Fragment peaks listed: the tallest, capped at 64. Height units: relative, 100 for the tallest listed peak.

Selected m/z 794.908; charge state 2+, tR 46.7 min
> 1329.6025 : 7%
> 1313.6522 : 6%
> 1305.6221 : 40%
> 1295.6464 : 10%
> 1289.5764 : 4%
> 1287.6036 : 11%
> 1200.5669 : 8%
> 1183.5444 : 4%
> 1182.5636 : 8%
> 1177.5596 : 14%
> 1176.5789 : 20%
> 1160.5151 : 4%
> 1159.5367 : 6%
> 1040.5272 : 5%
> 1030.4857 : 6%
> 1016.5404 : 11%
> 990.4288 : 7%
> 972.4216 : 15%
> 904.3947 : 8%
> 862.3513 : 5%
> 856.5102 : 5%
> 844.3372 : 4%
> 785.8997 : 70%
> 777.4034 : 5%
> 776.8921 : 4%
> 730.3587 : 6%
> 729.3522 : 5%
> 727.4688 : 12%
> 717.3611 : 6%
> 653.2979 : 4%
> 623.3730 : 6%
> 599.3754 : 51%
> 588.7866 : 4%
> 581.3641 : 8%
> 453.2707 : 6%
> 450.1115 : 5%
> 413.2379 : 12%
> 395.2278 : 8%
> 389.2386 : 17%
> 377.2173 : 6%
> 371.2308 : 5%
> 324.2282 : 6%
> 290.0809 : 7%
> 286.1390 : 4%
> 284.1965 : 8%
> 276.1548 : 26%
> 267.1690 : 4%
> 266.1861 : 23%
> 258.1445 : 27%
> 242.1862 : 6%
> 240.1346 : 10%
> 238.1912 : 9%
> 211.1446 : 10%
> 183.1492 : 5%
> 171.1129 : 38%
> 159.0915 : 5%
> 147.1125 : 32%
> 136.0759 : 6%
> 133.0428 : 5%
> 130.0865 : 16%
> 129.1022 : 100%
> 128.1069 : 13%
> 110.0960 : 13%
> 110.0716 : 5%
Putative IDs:
- (+42.01)-LKEC(+57.02)C(+57.02)EKPLLEK - likely, 80%
- something else - long shot, 20%
Measured neutral mass: 1587.801 Da
Ion assignments: 147.1125 = y1, 276.1548 = y2, 389.2386 = y3, 599.3754 = y5, 727.4688 = y6, 856.5102 = y7, 1016.5404 = y8, 1176.5789 = y9, 588.7866 = y9^2, 1305.6221 = y10, 717.3611 = y11^2, 284.1965 = b2, 413.2379 = b3, 862.3513 = b6, 990.4288 = b7, 1200.5669 = b9, 1313.6522 = b10, 129.1022 = y1-18, 130.0865 = y1-17, 258.1445 = y2-18, 371.2308 = y3-18, 581.3641 = y5-18, 1159.5367 = y9-17, 1287.6036 = y10-18, 266.1861 = b2-18, 267.1690 = b2-17, 395.2278 = b3-18, 844.3372 = b6-18, 972.4216 = b7-18, 1182.5636 = b9-18, 1183.5444 = b9-17, 1295.6464 = b10-18, 128.1069 = a1, 785.8997 = prec-18^2, 183.1492 = int. PL-28, 211.1446 = int. PL, 290.0809 = int. EC(+57.02), 324.2282 = int. PLL, 450.1115 = int. EC(+57.02)C(+57.02), 453.2707 = int. PLLE, 133.0428 = C(cam) immonium

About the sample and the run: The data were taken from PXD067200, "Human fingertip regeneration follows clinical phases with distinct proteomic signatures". Sample source (organism): Homo sapiens. Experimental condition: material: wound fluid; clinical group: fingertip amputation wound; treatment: silicone finger cap. The protease here was trypsin. Source instrument: Q Exactive HF.